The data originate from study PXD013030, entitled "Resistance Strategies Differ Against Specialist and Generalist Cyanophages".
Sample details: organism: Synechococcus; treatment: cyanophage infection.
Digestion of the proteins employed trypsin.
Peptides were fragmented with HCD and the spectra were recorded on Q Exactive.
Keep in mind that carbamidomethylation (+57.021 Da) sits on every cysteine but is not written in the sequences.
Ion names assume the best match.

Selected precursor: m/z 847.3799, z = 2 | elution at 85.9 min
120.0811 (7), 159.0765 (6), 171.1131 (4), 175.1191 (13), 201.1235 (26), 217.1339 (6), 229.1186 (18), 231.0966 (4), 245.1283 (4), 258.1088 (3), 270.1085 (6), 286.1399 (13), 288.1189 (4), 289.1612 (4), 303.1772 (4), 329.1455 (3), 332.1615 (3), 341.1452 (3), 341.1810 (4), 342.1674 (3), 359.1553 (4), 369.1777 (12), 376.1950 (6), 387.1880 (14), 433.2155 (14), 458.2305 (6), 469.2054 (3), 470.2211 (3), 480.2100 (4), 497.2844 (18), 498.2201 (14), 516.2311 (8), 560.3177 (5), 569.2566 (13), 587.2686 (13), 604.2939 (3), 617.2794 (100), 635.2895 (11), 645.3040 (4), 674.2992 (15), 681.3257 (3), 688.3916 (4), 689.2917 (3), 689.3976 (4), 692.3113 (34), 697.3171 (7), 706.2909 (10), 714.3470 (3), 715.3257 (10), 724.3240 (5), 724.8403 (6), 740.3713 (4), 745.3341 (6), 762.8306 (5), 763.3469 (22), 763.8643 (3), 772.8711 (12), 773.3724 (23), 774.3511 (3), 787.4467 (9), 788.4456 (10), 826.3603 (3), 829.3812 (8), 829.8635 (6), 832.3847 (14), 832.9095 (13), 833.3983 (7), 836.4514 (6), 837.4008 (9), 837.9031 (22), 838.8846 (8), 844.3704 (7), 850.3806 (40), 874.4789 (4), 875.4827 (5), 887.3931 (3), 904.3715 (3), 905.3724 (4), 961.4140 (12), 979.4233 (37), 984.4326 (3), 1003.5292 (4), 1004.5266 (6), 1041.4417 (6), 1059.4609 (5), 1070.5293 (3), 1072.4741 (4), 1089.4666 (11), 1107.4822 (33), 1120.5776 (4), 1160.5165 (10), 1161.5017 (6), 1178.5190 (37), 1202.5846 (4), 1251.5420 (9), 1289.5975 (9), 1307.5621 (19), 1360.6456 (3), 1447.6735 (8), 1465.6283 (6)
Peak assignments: 175.1191 y_1 +R, 289.1612 y_2 +N, 376.1950 y_3 +S, 433.2155 y_4 +G, 635.2895 y_5 +W(+15.99), 692.3113 y_6 +G, 763.3469 y_7 +A, 850.3806 y_8 +S, 979.4233 y_9 +E, 1107.4822 y_10 +Q, 1178.5190 y_11 +A, 1307.5621 y_12 +E, 1465.6283 y_14 +GT, 229.1186 b_2 +DL, 286.1399 b_3 +G, 387.1880 b_4 +T, 516.2311 b_5 +E, 587.2686 b_6 +A, 715.3257 b_7 +Q, 844.3704 b_8 +E, 1059.4609 b_11 +SAG, 617.2794 y_5-H2O, 674.2992 y_6-H2O, 745.3341 y_7-H2O, 961.4140 y_9-H2O, 1089.4666 y_10-H2O, 1160.5165 y_11-H2O, 1161.5017 y_11-NH3, 369.1777 b_4-H2O, 498.2201 b_5-H2O, 569.2566 b_6-H2O, 697.3171 b_7-H2O, 826.3603 b_8-H2O, 984.4326 b_10-H2O, 1041.4417 b_11-H2O, 201.1235 a_2, 159.0765 GT internal, 171.1131 LG internal, 231.0966 TE internal, 258.1088 QE internal, 270.1085 GTE-H2O internal, 288.1189 GTE internal, 329.1455 EAQ internal, 359.1553 GTEA internal
Sequence: DLGTEAQESAGW(+15.99)GSNR
Conf.: 90%
Calculated monoisotopic mass: 1692.7340 Da
Mass error: +6.7 ppm
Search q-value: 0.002
Precursor neutral mass: 1692.745 Da